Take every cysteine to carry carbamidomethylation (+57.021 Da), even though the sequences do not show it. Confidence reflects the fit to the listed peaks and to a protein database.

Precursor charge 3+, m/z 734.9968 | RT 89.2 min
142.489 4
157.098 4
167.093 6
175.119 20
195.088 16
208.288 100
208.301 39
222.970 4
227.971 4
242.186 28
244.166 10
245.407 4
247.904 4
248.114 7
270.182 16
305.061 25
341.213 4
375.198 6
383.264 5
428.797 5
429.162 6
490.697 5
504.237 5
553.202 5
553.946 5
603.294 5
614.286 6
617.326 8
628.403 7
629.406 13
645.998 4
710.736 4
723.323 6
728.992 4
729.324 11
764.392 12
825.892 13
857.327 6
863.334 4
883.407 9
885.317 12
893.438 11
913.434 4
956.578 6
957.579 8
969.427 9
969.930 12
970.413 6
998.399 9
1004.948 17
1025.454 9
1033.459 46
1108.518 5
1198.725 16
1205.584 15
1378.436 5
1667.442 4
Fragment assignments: nothing assigned
First choice: unassigned

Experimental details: The biological source of the sample is Mus musculus. The peptides result from digestion with trypsin. MS2 spectra: HCD, acquired on Q Exactive HF.